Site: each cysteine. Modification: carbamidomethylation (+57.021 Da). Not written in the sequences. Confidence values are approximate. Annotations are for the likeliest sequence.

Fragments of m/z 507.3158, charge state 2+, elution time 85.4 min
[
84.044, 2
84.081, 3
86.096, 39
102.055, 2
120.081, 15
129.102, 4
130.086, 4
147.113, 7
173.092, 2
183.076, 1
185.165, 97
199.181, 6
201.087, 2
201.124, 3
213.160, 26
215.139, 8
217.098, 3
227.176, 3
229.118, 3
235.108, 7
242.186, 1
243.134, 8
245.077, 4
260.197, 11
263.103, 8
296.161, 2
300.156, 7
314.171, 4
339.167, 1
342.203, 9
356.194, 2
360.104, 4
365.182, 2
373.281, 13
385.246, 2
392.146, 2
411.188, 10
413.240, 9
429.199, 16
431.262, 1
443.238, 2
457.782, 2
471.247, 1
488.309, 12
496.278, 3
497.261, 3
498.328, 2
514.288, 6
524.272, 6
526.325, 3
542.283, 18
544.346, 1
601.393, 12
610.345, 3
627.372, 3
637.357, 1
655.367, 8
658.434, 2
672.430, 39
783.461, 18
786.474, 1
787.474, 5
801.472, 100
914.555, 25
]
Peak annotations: 147.113 y_1 +K | 260.197 y_2 +L | 373.281 y_3 +L | 488.309 y_4 +D | 601.393 y_5 +L | 672.430 y_6 +A | 801.472 y_7 +E | 914.555 y_8 +L | 457.782 y_8^2 | 213.160 b_2 +VL | 342.203 b_3 +E | 413.240 b_4 +A | 526.325 b_5 +L | 129.102 y_1-H2O | 130.086 y_1-NH3 | 242.186 y_2-H2O | 783.461 y_7-H2O | 185.165 a_2 | 385.246 a_4 | 498.328 a_5 | 173.092 int. EA-CO | 183.076 int. EA-H2O | 199.181 int. LL-CO | 201.087 int. EA | 201.124 int. LD-CO | 215.139 int. LE-CO | 227.176 int. LL | 229.118 int. LD | 243.134 int. LE | 296.161 int. LEA-H2O | 300.156 int. ALD | 314.171 int. LEA | 429.199 int. EALD | 84.044 imm E-H2O | 84.081 imm K-NH3 | 86.096 imm L/I | 102.055 imm E
Peptide call: VLEALDLLK (prob. 99%)
Mods: none
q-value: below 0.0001

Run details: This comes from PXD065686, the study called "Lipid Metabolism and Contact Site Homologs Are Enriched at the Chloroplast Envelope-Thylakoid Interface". Sample origin: Lathyrus oleraceus. Sample details: material: chloroplast membrane fraction; extract: sucrose gradient membrane fraction, in-gel tryptic digest. Cleaved with trypsin. What were the spectra measured on? Orbitrap Eclipse.